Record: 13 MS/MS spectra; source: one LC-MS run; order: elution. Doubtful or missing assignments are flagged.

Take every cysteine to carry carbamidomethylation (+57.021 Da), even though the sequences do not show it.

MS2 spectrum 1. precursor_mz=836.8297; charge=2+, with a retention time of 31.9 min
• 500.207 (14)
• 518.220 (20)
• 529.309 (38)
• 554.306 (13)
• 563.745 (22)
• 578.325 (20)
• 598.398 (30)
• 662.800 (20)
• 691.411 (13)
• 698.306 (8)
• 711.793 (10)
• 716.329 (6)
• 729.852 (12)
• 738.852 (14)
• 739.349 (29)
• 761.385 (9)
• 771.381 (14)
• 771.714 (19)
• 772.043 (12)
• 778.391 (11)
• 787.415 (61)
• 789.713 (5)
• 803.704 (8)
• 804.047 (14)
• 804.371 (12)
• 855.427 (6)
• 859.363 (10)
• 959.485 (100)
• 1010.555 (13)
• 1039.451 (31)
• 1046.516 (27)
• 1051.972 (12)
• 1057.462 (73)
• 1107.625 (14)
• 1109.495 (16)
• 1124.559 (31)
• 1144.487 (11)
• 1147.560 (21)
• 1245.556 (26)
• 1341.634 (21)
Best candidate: YS(ph)PTSPTYS(ph)PTSPK
ID confidence: weak
Competing matches: YS(ph)PTSPTYSPTS(ph)PK (very weak); YS(ph)PTSPTYSPT(ph)SPK (very weak)
The peaks do not settle the modification site.
Fragment ions for the leading candidate:
• 500.207 (14) <none>
• 518.220 (20) <b5-98>
• 529.309 (38) <none>
• 554.306 (13) <none>
• 563.745 (22) <y10-18^2>
• 578.325 (20) <none>
• 598.398 (30) <none>
• 662.800 (20) <y12-18^2>
• 691.411 (13) <none>
• 698.306 (8) <none>
• 711.793 (10) <none>
• 716.329 (6) <b7-98>
• 729.852 (12) <none>
• 738.852 (14) <none>
• 739.349 (29) <none>
• 761.385 (9) <y7-98>
• 771.381 (14) <none>
• 771.714 (19) <none>
• 772.043 (12) <none>
• 778.391 (11) <none>
• 787.415 (61) <none>
• 789.713 (5) <none>
• 803.704 (8) <none>
• 804.047 (14) <none>
• 804.371 (12) <none>
• 855.427 (6) <none>
• 859.363 (10) <y7>
• 959.485 (100) <y9-98>
• 1010.555 (13) <none>
• 1039.451 (31) <y9-18>
• 1046.516 (27) <y10-98>
• 1051.972 (12) <none>
• 1057.462 (73) <y9>
• 1107.625 (14) <none>
• 1109.495 (16) <none>
• 1124.559 (31) <none>
• 1144.487 (11) <y10>
• 1147.560 (21) <y11-98>
• 1245.556 (26) <y11>
• 1341.634 (21) <none>

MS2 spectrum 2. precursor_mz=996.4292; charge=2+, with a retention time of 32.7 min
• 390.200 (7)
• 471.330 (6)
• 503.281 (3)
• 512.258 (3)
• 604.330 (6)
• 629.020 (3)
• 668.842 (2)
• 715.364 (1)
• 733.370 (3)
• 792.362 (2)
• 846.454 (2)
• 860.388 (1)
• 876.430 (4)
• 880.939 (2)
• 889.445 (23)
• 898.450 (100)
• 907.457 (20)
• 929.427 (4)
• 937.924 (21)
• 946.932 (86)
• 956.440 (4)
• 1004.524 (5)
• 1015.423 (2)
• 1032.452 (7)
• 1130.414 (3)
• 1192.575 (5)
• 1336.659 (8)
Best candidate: AS(ph)QSRPNS(ph)SALETLGGEK
ID confidence: weak
Competing matches: ASQS(ph)RPNS(ph)SALETLGGEK (weak)
The peaks do not settle the modification site.
Fragment ions for the leading candidate:
• 390.200 (7) <y4>
• 471.330 (6) <none>
• 503.281 (3) <y5>
• 512.258 (3) <b5-98>
• 604.330 (6) <y6>
• 629.020 (3) <none>
• 668.842 (2) <none>
• 715.364 (1) <y7-18>
• 733.370 (3) <y7>
• 792.362 (2) <none>
• 846.454 (2) <y8>
• 860.388 (1) <none>
• 876.430 (4) <none>
• 880.939 (2) <none>
• 889.445 (23) <none>
• 898.450 (100) <none>
• 907.457 (20) <none>
• 929.427 (4) <none>
• 937.924 (21) <none>
• 946.932 (86) <none>
• 956.440 (4) <none>
• 1004.524 (5) <y10>
• 1015.423 (2) <none>
• 1032.452 (7) <none>
• 1130.414 (3) <none>
• 1192.575 (5) <none>
• 1336.659 (8) <none>

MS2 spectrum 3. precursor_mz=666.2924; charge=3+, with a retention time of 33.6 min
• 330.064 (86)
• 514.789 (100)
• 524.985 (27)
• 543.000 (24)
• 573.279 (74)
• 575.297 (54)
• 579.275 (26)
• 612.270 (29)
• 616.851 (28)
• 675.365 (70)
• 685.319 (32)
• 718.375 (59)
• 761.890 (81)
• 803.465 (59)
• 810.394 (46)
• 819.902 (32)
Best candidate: YPS(ph)SISSS(ph)PQKDLTQAK
ID confidence: very weak
Competing matches: YPSS(ph)ISSS(ph)PQKDLTQAK (very weak); YPS(ph)SIS(ph)SSPQKDLTQAK (very weak); YPS(ph)SISS(ph)SPQKDLTQAK (very weak)
The peaks do not settle the modification site.
Fragment ions for the leading candidate:
• 330.064 (86) <none>
• 514.789 (100) <y9^2>
• 524.985 (27) <none>
• 543.000 (24) <none>
• 573.279 (74) <none>
• 575.297 (54) <none>
• 579.275 (26) <none>
• 612.270 (29) <none>
• 616.851 (28) <none>
• 675.365 (70) <y6>
• 685.319 (32) <y12^2>
• 718.375 (59) <none>
• 761.890 (81) <none>
• 803.465 (59) <y7>
• 810.394 (46) <none>
• 819.902 (32) <y15-98^2>

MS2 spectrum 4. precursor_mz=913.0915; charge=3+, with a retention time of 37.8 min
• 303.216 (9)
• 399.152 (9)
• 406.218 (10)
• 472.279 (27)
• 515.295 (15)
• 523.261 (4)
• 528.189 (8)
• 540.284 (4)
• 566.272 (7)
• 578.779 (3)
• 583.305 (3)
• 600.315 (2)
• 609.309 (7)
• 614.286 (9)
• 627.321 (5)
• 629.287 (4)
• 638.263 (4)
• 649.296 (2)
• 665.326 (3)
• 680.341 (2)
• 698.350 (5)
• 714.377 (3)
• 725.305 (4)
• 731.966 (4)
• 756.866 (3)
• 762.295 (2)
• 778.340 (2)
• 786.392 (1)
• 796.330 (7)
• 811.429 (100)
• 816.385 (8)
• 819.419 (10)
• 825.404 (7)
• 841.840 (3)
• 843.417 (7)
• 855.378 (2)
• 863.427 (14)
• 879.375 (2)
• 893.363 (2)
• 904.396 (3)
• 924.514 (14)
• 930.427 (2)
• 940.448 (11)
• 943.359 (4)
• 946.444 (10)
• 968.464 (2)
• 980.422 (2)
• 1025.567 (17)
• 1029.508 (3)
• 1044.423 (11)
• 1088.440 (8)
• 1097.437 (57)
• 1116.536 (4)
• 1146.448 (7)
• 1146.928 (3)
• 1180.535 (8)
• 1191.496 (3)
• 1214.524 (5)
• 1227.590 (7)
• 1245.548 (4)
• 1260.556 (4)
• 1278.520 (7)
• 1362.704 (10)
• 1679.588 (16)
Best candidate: GQVSQETLSEEASS(ph)QATLPNQPVEK
ID confidence: weak
Competing matches: GQVSQETLSEEAS(ph)SQATLPNQPVEK (very weak)
The peaks do not settle the modification site.
Taxon: Homo sapiens
Fragment ions for the leading candidate:
• 303.216 (9) <none>
• 399.152 (9) <none>
• 406.218 (10) <y7^2>
• 472.279 (27) <y4>
• 515.295 (15) <none>
• 523.261 (4) <none>
• 528.189 (8) <none>
• 540.284 (4) <y10-17^2>
• 566.272 (7) <none>
• 578.779 (3) <none>
• 583.305 (3) <y5-17>
• 600.315 (2) <none>
• 609.309 (7) <none>
• 614.286 (9) <none>
• 627.321 (5) <none>
• 629.287 (4) <b6>
• 638.263 (4) <none>
• 649.296 (2) <none>
• 665.326 (3) <internal-PNQPVE>
• 680.341 (2) <none>
• 698.350 (5) <none>
• 714.377 (3) <y6>
• 725.305 (4) <none>
• 731.966 (4) <none>
• 756.866 (3) <none>
• 762.295 (2) <none>
• 778.340 (2) <none>
• 786.392 (1) <none>
• 796.330 (7) <none>
• 811.429 (100) <y7>
• 816.385 (8) <none>
• 819.419 (10) <none>
• 825.404 (7) <b8-18>
• 841.840 (3) <none>
• 843.417 (7) <b8>
• 855.378 (2) <none>
• 863.427 (14) <none>
• 879.375 (2) <none>
• 893.363 (2) <none>
• 904.396 (3) <none>
• 924.514 (14) <y8>
• 930.427 (2) <none>
• 940.448 (11) <none>
• 943.359 (4) <none>
• 946.444 (10) <none>
• 968.464 (2) <none>
• 980.422 (2) <none>
• 1025.567 (17) <y9>
• 1029.508 (3) <none>
• 1044.423 (11) <none>
• 1088.440 (8) <none>
• 1097.437 (57) <none>
• 1116.536 (4) <none>
• 1146.448 (7) <none>
• 1146.928 (3) <none>
• 1180.535 (8) <none>
• 1191.496 (3) <none>
• 1214.524 (5) <none>
• 1227.590 (7) <y23-98^2>
• 1245.548 (4) <none>
• 1260.556 (4) <none>
• 1278.520 (7) <none>
• 1362.704 (10) <none>
• 1679.588 (16) <none>

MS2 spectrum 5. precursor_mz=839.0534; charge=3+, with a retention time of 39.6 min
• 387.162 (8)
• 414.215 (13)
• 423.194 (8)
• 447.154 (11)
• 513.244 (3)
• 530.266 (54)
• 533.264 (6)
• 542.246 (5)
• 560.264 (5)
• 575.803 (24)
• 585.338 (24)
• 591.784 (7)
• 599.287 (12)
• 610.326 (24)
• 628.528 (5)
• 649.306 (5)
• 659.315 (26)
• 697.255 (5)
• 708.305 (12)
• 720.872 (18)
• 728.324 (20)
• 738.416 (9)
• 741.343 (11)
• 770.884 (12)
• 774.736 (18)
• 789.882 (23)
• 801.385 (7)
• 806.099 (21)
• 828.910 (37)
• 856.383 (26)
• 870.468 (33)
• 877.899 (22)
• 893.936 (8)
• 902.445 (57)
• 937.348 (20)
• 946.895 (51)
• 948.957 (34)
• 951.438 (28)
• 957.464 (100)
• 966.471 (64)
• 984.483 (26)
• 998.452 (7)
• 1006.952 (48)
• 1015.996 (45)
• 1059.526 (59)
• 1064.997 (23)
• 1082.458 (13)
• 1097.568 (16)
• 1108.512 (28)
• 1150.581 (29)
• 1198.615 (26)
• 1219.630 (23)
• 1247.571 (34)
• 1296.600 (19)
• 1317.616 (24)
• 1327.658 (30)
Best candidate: GGGQSVQFTDIETLKQES(ph)PNGSR
ID confidence: very strong
Modifications: phosphorylation on S18; Monoisotopic mass: 2514.1388 Da; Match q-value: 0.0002; Taxon: Homo sapiens; Residues whose order the peaks leave open: G1-Q4, V6-Q7, T9-E12, T13-L14, K15-E17, P19-R23
Fragment ions:
• 387.162 (8) <b5>
• 414.215 (13) <none>
• 423.194 (8) <none>
• 447.154 (11) <none>
• 513.244 (3) <y5-17>
• 530.266 (54) <y5>
• 533.264 (6) <none>
• 542.246 (5) <none>
• 560.264 (5) <none>
• 575.803 (24) <none>
• 585.338 (24) <none>
• 591.784 (7) <none>
• 599.287 (12) <y6-98>
• 610.326 (24) <none>
• 628.528 (5) <none>
• 649.306 (5) <none>
• 659.315 (26) <none>
• 697.255 (5) <y6>
• 708.305 (12) <none>
• 720.872 (18) <y13-98^2>
• 728.324 (20) <y7-98>
• 738.416 (9) <none>
• 741.343 (11) <none>
• 770.884 (12) <none>
• 774.736 (18) <none>
• 789.882 (23) <none>
• 801.385 (7) <none>
• 806.099 (21) <none>
• 828.910 (37) <y15-98^2>
• 856.383 (26) <y8-98>
• 870.468 (33) <none>
• 877.899 (22) <y15^2>
• 893.936 (8) <none>
• 902.445 (57) <y16-98^2>
• 937.348 (20) <y8-17>
• 946.895 (51) <none>
• 948.957 (34) <none>
• 951.438 (28) <y16^2>
• 957.464 (100) <none>
• 966.471 (64) <y17-98^2>
• 984.483 (26) <y9-98>
• 998.452 (7) <none>
• 1006.952 (48) <y17-17^2>
• 1015.996 (45) <y18-98^2>
• 1059.526 (59) <y19-98^2>
• 1064.997 (23) <y18^2>
• 1082.458 (13) <y9>
• 1097.568 (16) <y10-98>
• 1108.512 (28) <y19^2>
• 1150.581 (29) <none>
• 1198.615 (26) <y11-98>
• 1219.630 (23) <none>
• 1247.571 (34) <none>
• 1296.600 (19) <y11>
• 1317.616 (24) <none>
• 1327.658 (30) <y12-98>

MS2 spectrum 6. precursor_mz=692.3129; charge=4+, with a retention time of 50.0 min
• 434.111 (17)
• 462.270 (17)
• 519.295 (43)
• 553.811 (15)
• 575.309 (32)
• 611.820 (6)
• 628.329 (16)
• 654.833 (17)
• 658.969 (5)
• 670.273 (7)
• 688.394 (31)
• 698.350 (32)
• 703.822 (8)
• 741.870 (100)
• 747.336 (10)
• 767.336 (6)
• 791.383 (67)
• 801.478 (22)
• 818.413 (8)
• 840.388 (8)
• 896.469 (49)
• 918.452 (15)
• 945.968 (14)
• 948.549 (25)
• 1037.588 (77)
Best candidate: (ac)-M(ox)EDLDQSPLVSSSDS(ph)PPRPQPAFK
ID confidence: strong
Competing matches: (ac)-M(ox)EDLDQSPLVSSS(ph)DSPPRPQPAFK (very weak)
The peaks do not settle the modification site.
Modifications: acetylation on the N-terminus, oxidation on M1 and phosphorylation on S15; Monoisotopic mass: 2765.2255 Da; Taxon: Homo sapiens; Residues whose order the peaks leave open: M1-L9, V10-S11, S13-S15, P16-Q20, P21-K24
Fragment ions for the leading candidate:
• 434.111 (17) <none>
• 462.270 (17) <y4>
• 519.295 (43) <y9^2>
• 553.811 (15) <y10-98^2>
• 575.309 (32) <none>
• 611.820 (6) <none>
• 628.329 (16) <none>
• 654.833 (17) <y12-98^2>
• 658.969 (5) <none>
• 670.273 (7) <none>
• 688.394 (31) <none>
• 698.350 (32) <y13-98^2>
• 703.822 (8) <y12^2>
• 741.870 (100) <y14-98^2>
• 747.336 (10) <y13^2>
• 767.336 (6) <none>
• 791.383 (67) <none>
• 801.478 (22) <none>
• 818.413 (8) <none>
• 840.388 (8) <y15^2>
• 896.469 (49) <y17-98^2>
• 918.452 (15) <none>
• 945.968 (14) <none>
• 948.549 (25) <none>
• 1037.588 (77) <y9>

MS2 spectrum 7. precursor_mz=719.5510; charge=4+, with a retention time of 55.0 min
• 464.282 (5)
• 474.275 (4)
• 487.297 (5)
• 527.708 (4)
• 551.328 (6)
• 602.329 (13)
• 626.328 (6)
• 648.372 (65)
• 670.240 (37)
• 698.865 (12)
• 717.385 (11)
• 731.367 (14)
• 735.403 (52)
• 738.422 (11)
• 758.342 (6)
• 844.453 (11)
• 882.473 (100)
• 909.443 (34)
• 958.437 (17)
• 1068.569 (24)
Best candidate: S(ph)EDDSAKFDSNEEDSASVFSPSFGLK
ID confidence: very weak
Competing matches: SEDDS(ph)AKFDSNEEDSASVFSPSFGLK (very weak); SEDDSAKFDS(ph)NEEDSASVFSPSFGLK (very weak); SEDDSAKFDSNEEDS(ph)ASVFSPSFGLK (very weak)
The peaks do not settle the modification site.
Taxon: Homo sapiens
Fragment ions for the leading candidate:
• 464.282 (5) <y4>
• 474.275 (4) <none>
• 487.297 (5) <none>
• 527.708 (4) <none>
• 551.328 (6) <y5>
• 602.329 (13) <none>
• 626.328 (6) <none>
• 648.372 (65) <y6>
• 670.240 (37) <none>
• 698.865 (12) <none>
• 717.385 (11) <y7-18>
• 731.367 (14) <none>
• 735.403 (52) <y7>
• 738.422 (11) <none>
• 758.342 (6) <none>
• 844.453 (11) <none>
• 882.473 (100) <y8>
• 909.443 (34) <none>
• 958.437 (17) <y18^2>
• 1068.569 (24) <y10>

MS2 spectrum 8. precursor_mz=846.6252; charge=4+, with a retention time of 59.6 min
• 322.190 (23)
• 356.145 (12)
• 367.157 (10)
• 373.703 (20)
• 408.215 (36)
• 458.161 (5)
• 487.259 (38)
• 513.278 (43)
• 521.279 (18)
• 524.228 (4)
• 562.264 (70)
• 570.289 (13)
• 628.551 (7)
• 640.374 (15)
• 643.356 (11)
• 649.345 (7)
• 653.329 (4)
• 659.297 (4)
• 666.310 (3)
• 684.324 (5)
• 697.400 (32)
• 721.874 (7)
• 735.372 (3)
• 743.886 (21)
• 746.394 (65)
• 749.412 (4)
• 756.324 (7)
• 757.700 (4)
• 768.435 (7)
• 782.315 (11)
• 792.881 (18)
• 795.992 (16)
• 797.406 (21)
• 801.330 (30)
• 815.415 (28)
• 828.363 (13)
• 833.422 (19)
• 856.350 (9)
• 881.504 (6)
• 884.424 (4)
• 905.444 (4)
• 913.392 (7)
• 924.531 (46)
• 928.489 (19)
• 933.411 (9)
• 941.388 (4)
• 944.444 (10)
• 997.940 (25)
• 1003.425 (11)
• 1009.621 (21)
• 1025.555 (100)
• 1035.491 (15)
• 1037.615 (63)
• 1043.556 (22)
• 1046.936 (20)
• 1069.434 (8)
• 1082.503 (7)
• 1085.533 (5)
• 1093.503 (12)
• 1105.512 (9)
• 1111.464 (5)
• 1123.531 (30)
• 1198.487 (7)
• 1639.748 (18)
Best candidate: LLGS(ph)SEDLSSDSESHLPEEPAPLS(ph)PQQAFR
ID confidence: weak
Competing matches: LLGSS(ph)EDLSSDSESHLPEEPAPLS(ph)PQQAFR (weak)
The peaks do not settle the modification site.
Taxon: Homo sapiens
Fragment ions for the leading candidate:
• 322.190 (23) <y2>
• 356.145 (12) <internal-PEE>
• 367.157 (10) <none>
• 373.703 (20) <y6^2>
• 408.215 (36) <y7-98^2>
• 458.161 (5) <none>
• 487.259 (38) <none>
• 513.278 (43) <y9-98^2>
• 521.279 (18) <y4>
• 524.228 (4) <none>
• 562.264 (70) <y9^2>
• 570.289 (13) <none>
• 628.551 (7) <none>
• 640.374 (15) <none>
• 643.356 (11) <none>
• 649.345 (7) <y5>
• 653.329 (4) <none>
• 659.297 (4) <none>
• 666.310 (3) <none>
• 684.324 (5) <b7-98>
• 697.400 (32) <none>
• 721.874 (7) <none>
• 735.372 (3) <none>
• 743.886 (21) <none>
• 746.394 (65) <y6>
• 749.412 (4) <none>
• 756.324 (7) <none>
• 757.700 (4) <none>
• 768.435 (7) <none>
• 782.315 (11) <none>
• 792.881 (18) <none>
• 795.992 (16) <none>
• 797.406 (21) <b8-98>
• 801.330 (30) <none>
• 815.415 (28) <y7-98>
• 828.363 (13) <none>
• 833.422 (19) <none>
• 856.350 (9) <none>
• 881.504 (6) <none>
• 884.424 (4) <b9-98>
• 905.444 (4) <none>
• 913.392 (7) <y7>
• 924.531 (46) <none>
• 928.489 (19) <y8-98>
• 933.411 (9) <b18-98^2>
• 941.388 (4) <none>
• 944.444 (10) <none>
• 997.940 (25) <b19-98^2>
• 1003.425 (11) <none>
• 1009.621 (21) <none>
• 1025.555 (100) <y9-98>
• 1035.491 (15) <none>
• 1037.615 (63) <none>
• 1043.556 (22) <none>
• 1046.936 (20) <b19^2>
• 1069.434 (8) <b10>
• 1082.503 (7) <none>
• 1085.533 (5) <none>
• 1093.503 (12) <none>
• 1105.512 (9) <y9-18>
• 1111.464 (5) <none>
• 1123.531 (30) <y9>
• 1198.487 (7) <none>
• 1639.748 (18) <b16-98>

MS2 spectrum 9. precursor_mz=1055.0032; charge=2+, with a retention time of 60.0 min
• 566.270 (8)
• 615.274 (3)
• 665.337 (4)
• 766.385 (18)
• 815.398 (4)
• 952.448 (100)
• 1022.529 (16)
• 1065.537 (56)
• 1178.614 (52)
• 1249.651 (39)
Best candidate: TVLDTS(ph)YALIGETVNNYR
ID confidence: very weak
Competing matches: TVLDT(ph)SYALIGETVNNYR (very weak); T(ph)VLDTSYALIGETVNNYR (very weak); TVLDTSY(ph)ALIGETVNNYR (very weak)
The peaks do not settle the modification site.
Taxon: Homo sapiens
Fragment ions for the leading candidate:
• 566.270 (8) <y4>
• 615.274 (3) <none>
• 665.337 (4) <y5>
• 766.385 (18) <y6>
• 815.398 (4) <none>
• 952.448 (100) <y8>
• 1022.529 (16) <none>
• 1065.537 (56) <y9>
• 1178.614 (52) <y10>
• 1249.651 (39) <y11>

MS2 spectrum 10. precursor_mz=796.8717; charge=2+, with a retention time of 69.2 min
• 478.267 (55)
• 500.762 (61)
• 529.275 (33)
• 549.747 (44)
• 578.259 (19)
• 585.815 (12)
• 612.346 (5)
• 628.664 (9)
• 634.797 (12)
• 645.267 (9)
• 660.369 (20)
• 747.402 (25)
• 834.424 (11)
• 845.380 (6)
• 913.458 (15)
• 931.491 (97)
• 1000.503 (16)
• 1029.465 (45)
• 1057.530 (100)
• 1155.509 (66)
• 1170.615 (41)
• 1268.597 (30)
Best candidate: LLLGS(ph)PSSLS(ph)PFSK
ID confidence: very strong
Modifications: phosphorylation on S5 and phosphorylation on S10; Monoisotopic mass: 1591.7300 Da; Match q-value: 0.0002; Taxon: Homo sapiens; Residues whose order the peaks leave open: L1-S5, P6-S7, S8-L9, P11-K14
Fragment ions:
• 478.267 (55) <y4>
• 500.762 (61) <none>
• 529.275 (33) <none>
• 549.747 (44) <y10-98^2>
• 578.259 (19) <y11-98^2>
• 585.815 (12) <none>
• 612.346 (5) <none>
• 628.664 (9) <none>
• 634.797 (12) <y12-98^2>
• 645.267 (9) <y5>
• 660.369 (20) <y6-98>
• 747.402 (25) <y7-98>
• 834.424 (11) <y8-98>
• 845.380 (6) <y7>
• 913.458 (15) <none>
• 931.491 (97) <y9-98>
• 1000.503 (16) <none>
• 1029.465 (45) <y9>
• 1057.530 (100) <none>
• 1155.509 (66) <y11-98>
• 1170.615 (41) <none>
• 1268.597 (30) <y12-98>

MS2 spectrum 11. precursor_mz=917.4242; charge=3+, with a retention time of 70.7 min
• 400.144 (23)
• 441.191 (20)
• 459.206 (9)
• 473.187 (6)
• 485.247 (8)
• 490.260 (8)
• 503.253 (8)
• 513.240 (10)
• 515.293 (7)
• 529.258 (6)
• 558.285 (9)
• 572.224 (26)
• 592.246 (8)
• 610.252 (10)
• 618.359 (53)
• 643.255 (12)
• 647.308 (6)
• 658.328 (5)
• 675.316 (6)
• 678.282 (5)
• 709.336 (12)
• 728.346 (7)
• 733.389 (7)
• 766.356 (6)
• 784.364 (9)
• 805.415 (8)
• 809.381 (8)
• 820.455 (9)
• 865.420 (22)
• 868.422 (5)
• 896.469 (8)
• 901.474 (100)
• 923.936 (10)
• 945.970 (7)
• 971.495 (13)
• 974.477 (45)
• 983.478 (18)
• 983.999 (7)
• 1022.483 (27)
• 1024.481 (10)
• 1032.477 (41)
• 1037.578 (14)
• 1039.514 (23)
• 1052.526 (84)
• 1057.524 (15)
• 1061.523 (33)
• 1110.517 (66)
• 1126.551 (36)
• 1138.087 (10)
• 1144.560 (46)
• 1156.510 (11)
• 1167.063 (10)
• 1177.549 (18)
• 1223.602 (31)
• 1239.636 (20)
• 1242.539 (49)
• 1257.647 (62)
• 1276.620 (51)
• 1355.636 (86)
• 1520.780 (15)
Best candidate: SESGGLGVSMVEYVLSSS(ph)PADKLDSR
ID confidence: moderate
Competing matches: SESGGLGVSMVEYVLSS(ph)SPADKLDSR (very weak)
The peaks do not settle the modification site.
Taxon: Homo sapiens
Fragment ions for the leading candidate:
• 400.144 (23) <b5-18>
• 441.191 (20) <none>
• 459.206 (9) <none>
• 473.187 (6) <none>
• 485.247 (8) <none>
• 490.260 (8) <y4>
• 503.253 (8) <none>
• 513.240 (10) <none>
• 515.293 (7) <none>
• 529.258 (6) <none>
• 558.285 (9) <none>
• 572.224 (26) <none>
• 592.246 (8) <none>
• 610.252 (10) <none>
• 618.359 (53) <y5>
• 643.255 (12) <none>
• 647.308 (6) <none>
• 658.328 (5) <none>
• 675.316 (6) <none>
• 678.282 (5) <none>
• 709.336 (12) <none>
• 728.346 (7) <none>
• 733.389 (7) <y6>
• 766.356 (6) <none>
• 784.364 (9) <none>
• 805.415 (8) <none>
• 809.381 (8) <y14^2>
• 820.455 (9) <none>
• 865.420 (22) <none>
• 868.422 (5) <none>
• 896.469 (8) <none>
• 901.474 (100) <y8>
• 923.936 (10) <none>
• 945.970 (7) <none>
• 971.495 (13) <none>
• 974.477 (45) <none>
• 983.478 (18) <y18-98^2>
• 983.999 (7) <none>
• 1022.483 (27) <none>
• 1024.481 (10) <none>
• 1032.477 (41) <y18^2>
• 1037.578 (14) <none>
• 1039.514 (23) <none>
• 1052.526 (84) <none>
• 1057.524 (15) <y10-98>
• 1061.523 (33) <y20-98^2>
• 1110.517 (66) <y20^2>
• 1126.551 (36) <none>
• 1138.087 (10) <none>
• 1144.560 (46) <y11-98>
• 1156.510 (11) <none>
• 1167.063 (10) <y21^2>
• 1177.549 (18) <none>
• 1223.602 (31) <none>
• 1239.636 (20) <none>
• 1242.539 (49) <y11>
• 1257.647 (62) <y12-98>
• 1276.620 (51) <none>
• 1355.636 (86) <y12>
• 1520.780 (15) <none>

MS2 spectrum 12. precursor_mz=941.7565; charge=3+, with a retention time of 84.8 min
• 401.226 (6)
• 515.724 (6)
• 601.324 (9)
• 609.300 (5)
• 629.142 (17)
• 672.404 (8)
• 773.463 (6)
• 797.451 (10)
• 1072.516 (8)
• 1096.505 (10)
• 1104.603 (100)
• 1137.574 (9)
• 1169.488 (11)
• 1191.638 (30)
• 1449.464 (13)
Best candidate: GNSSS(ph)PAPAASITS(ph)MLSPSFTPTSVIR
ID confidence: very weak
Competing matches: GNSSS(ph)PAPAAS(ph)ITSMLSPSFTPTSVIR (very weak); GNSS(ph)S(ph)PAPAASITSMLSPSFTPTSVIR (very weak); GNS(ph)SS(ph)PAPAASITSMLSPSFTPTSVIR (very weak)
The peaks do not settle the modification site.
Fragment ions for the leading candidate:
• 401.226 (6) <none>
• 515.724 (6) <none>
• 601.324 (9) <none>
• 609.300 (5) <none>
• 629.142 (17) <none>
• 672.404 (8) <y6>
• 773.463 (6) <y7>
• 797.451 (10) <none>
• 1072.516 (8) <none>
• 1096.505 (10) <none>
• 1104.603 (100) <y10>
• 1137.574 (9) <none>
• 1169.488 (11) <none>
• 1191.638 (30) <y11>
• 1449.464 (13) <none>

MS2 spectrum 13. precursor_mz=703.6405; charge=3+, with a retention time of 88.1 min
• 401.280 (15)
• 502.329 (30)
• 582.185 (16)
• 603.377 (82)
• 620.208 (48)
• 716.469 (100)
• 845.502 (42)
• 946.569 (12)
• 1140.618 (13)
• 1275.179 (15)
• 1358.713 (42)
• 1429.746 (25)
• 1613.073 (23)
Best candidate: (ac)-M(ox)DNYADLS(ph)DTELTTLLR
ID confidence: moderate
Competing matches: (ac)-M(ox)DNYADLSDT(ph)ELTTLLR (very weak)
The peaks do not settle the modification site.
Taxon: Homo sapiens
Fragment ions for the leading candidate:
• 401.280 (15) <y3>
• 502.329 (30) <y4>
• 582.185 (16) <b4>
• 603.377 (82) <y5>
• 620.208 (48) <none>
• 716.469 (100) <y6>
• 845.502 (42) <y7>
• 946.569 (12) <y8>
• 1140.618 (13) <none>
• 1275.179 (15) <none>
• 1358.713 (42) <y12-98>
• 1429.746 (25) <y13-98>
• 1613.073 (23) <none>

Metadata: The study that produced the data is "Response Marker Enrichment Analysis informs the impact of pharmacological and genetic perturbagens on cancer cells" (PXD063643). The sample was obtained from Homo sapiens. Conditions of this sample: strain: P31/FUJ; material: acute myeloid leukaemia cell line cells; health: acute myeloid leukaemia; treatment: cytarabine; dose: 2 µM; time: 24 h; extract: phosphopeptide enrichment (TiO2). Enzyme used for proteolysis: trypsin. MS instrument: Q Exactive.